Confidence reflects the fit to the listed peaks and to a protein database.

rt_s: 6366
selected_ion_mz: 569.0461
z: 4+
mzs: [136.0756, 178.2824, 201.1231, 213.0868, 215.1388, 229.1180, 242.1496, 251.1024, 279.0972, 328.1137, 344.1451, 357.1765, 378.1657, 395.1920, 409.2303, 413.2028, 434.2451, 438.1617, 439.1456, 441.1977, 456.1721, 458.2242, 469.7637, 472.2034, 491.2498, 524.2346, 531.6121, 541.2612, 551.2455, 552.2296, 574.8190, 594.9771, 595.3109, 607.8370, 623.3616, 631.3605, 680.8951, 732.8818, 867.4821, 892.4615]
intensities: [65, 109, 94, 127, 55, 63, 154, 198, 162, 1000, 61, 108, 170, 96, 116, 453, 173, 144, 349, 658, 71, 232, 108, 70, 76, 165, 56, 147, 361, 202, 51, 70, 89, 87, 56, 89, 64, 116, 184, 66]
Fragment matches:
409.2303 → y3 +PHR
623.3616 → y5 +TL
867.4821 → y7 +PF
434.2451 → y7++
469.7637 → y8++ +A
607.8370 → y10++ +YL
594.9771 → y15+++
279.0972 → b2 +DY
378.1657 → b3 +V
491.2498 → b4 +I
251.1024 → a2
328.1137 → int(PDD)
344.1451 → int(DDI)
357.1765 → int(DIQ)
441.1977 → int(IPDD)
472.2034 → int(DDIQ)
136.0756 → imm(Y)
595.3109 → y15+++ M+1
Top candidate: DYVIPDDIQYLAPFTLPHR (prob. 90%)
Modifications: none
Molecular formula: C107H157N25O30
Explained intensity: 51%
Backbone bonds with an ion: 8 of 18
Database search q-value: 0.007
Species: Bacillus subtilis
Observed mass: 2272.155 Da
Order not fixed by the main ion series: D1-Y2, P5-Q9, Y10-L11, P13-F14, T15-L16, P17-R19

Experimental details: The sample is from Bacillus subtilis subsp. subtilis str. 168. Recorded for this sample: strain: 168; material: cells, soluble proteome; treatment: in-cell crosslinking with DSSO; extract: crosslinked peptides enriched by cation exchange and size exclusion chromatography. The peptides come from proteins digested with trypsin. Measurements were performed with Orbitrap Fusion Lumos as the instrument.